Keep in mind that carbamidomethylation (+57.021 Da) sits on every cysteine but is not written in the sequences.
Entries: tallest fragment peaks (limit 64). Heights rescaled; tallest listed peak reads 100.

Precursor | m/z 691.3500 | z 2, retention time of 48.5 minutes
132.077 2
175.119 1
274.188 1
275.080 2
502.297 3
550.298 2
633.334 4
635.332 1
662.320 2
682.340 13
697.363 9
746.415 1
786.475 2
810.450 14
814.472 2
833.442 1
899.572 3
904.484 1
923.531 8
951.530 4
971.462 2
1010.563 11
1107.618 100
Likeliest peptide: NCPSILFFEVR (0.99)
Modified residues: only the fixed ones
Molecular formula: C63H96N16O17S
Bonds covered: 8 of 10
Protein: Brix domain-containing protein (PPAR00522_LOCUS21075, A0A7S0VNY4)
Neutral mass: 1380.685 Da
Order not shown by the fragments: N1-C2, F8-E9
Ions assigned:
y1	175.119
y2	274.188
y4	550.298
y5	697.363
y6	810.450
y7	923.531
y8	1010.563
y9	1107.618
b2	275.080
precursor-H2O++	682.340

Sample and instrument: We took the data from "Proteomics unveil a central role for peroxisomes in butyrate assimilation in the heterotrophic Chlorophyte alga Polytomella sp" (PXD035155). Sample: Polytomella sp. SAG 198.80. Sample conditions: strain: SAG 198.80; material: cells; medium: HAP medium with acetate (1 gC/L); time: exponential growth phase. Proteolysis: trypsin. The instrument in this experiment was Q Exactive HF.